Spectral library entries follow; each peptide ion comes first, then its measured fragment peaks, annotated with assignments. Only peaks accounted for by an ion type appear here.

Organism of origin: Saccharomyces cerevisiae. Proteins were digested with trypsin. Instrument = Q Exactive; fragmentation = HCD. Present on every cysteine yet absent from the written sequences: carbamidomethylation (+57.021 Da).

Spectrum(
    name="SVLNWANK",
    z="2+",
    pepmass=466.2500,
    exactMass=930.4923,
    masses=np.array([72.081,84.081,86.096,87.055,129.102,130.086,147.112,158.092,159.092,159.112,186.089,187.107,228.132,243.144,244.129,261.156,300.189,301.129,332.192,372.164,414.213,518.270,615.289,632.311,728.381,745.401]),
    heights=np.array([19,16,62,7,21,7,16,4,12,100,1,26,9,1,2,10,2,1,9,4,7,12,2,10,1,19]),
    assignment=["immonium V","immonium K-NH3","immonium L/I","immonium N","y1-H2O","y1-NH3","y1","internal AN-CO","immonium W","a2","internal AN","b2","internal LN","y2-H2O","y2-NH3","y2","b3","internal NW","y3","internal NWA","internal LNW","y4","y5-NH3","y5","y6-NH3","y6"]
)
Est. probability: 0.90

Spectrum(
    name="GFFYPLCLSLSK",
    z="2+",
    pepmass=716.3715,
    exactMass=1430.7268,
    masses=np.array([120.081,129.102,136.075,147.113,177.102,205.096,234.144,352.161,371.171,434.256,459.262,540.790,707.365,917.505]),
    heights=np.array([100,4,14,5,7,16,4,19,5,4,6,5,7,41]),
    assignment=["immonium F","y1-H2O","immonium Y","y1","a2","b2","y2","b3","internal PLC","y4","y8++","y9++","y6","y8"]
)
Est. probability: 0.99